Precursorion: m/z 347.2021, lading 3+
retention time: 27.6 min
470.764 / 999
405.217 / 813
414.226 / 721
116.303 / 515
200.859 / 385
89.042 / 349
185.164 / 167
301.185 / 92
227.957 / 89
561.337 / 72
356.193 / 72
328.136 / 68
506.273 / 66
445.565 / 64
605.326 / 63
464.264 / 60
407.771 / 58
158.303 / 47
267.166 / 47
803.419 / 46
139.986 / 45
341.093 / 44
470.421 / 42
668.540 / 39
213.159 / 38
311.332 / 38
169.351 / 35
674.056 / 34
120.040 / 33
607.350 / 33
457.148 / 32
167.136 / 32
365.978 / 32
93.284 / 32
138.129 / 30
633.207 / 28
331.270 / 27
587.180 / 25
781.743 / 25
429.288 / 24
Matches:
1. VLEHFLGPK | 70%
2. another sequence or form | 30%
Neutral mass: 1038.584 Da
Assignments: 185.164 = a2 | 213.159 = b2 | 301.185 = y3 | 405.217 = y7-H2O 2+ | 414.226 = y7 2+ | 470.764 = y8 2+ | 561.337 = y5

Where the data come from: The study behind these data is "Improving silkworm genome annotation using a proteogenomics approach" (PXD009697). Sample species: Bombyx mori. Proteins were subjected to digestion with trypsin. Instrument for these spectra: LTQ Orbitrap.